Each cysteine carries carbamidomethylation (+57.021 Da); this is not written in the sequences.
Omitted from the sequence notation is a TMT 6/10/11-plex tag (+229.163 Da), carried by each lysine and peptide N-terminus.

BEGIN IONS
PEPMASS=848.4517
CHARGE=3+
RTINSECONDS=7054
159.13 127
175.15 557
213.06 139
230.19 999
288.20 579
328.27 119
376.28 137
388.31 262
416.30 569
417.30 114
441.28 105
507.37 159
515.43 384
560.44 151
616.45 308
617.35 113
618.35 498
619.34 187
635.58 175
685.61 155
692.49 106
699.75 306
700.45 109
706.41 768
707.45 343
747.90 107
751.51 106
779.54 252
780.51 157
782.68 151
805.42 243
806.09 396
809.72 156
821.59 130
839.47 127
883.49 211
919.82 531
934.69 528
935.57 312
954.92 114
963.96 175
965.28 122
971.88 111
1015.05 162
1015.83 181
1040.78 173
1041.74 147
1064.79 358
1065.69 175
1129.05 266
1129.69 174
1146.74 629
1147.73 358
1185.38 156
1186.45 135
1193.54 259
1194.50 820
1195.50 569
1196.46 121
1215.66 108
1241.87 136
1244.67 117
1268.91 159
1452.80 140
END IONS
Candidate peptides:
#1 WVTYFNKPDIDAW[+31.9898]ELR [very likely, 90%]
Elemental formula: C114[13C]8H177N25[15N]2O32
Error: +2.8 ppm
Explained intensity: 56%
Species: Homo sapiens
Measured neutral mass: 2542.333 Da
Assigned peaks: 175.15 (y1) | 288.20 (y2) | 417.30 (y3) | 706.41 (y5) | 821.59 (y6) | 934.69 (y7) | 1146.74 (y9) | 809.72 (y11(2+)) | 1015.05 (y14(2+)) | 1064.79 (y15(2+)) | 416.30 (b1) | 515.43 (b2) | 616.45 (b3) | 779.54 (b4) | 699.75 (b7(2+)) | 747.90 (b8(2+)) | 805.42 (b9(2+)) | 919.82 (b11(2+)) | 1129.05 (b14(2+)) | 1185.38 (b15(2+)) | 618.35 (y4-17) | 388.31 (a1) | 751.51 (a4) | 159.13 (immonium W) | 619.34 (y4-17 isotope) | 707.45 (y5 isotope) | 780.51 (b4 isotope) | 935.57 (y7 isotope) | 1147.73 (y9 isotope)

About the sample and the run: Species: Homo sapiens. Protease: trypsin. Acquired on Orbitrap Fusion with HCD. Fragment m/z values are accurate only to about 0.5.